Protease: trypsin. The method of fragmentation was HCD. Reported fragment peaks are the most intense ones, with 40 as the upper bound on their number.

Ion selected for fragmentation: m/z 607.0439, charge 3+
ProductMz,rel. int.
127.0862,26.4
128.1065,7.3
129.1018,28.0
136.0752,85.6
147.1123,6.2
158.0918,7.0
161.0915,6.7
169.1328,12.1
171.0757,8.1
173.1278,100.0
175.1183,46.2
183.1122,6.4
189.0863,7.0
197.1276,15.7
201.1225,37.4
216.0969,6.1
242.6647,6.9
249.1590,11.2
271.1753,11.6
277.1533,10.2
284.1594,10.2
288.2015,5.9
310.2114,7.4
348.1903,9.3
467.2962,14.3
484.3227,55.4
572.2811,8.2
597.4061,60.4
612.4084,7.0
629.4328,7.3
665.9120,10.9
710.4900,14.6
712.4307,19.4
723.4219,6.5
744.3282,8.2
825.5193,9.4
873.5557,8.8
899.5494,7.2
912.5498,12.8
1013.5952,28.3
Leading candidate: KLITGVK(+43.01)YYILPVIR (40%)
Neutral mass: 1818.110 Da
Annotation:
m/z 175.1183: y1
m/z 288.2015: y2
m/z 484.3227: y4
m/z 242.6647: y4(2+)
m/z 597.4061: y5
m/z 710.4900: y6
m/z 873.5557: y7
m/z 612.4084: b6
m/z 158.0918: y1-NH3
m/z 271.1753: y2-NH3
m/z 467.2962: y4-NH3
m/z 169.1328: b3-H2O(2+)
m/z 197.1276: int(PV)
m/z 249.1590: int(YI-CO)
m/z 277.1533: int(YI)
m/z 310.2114: int(LPV)
m/z 136.0752: Y immonium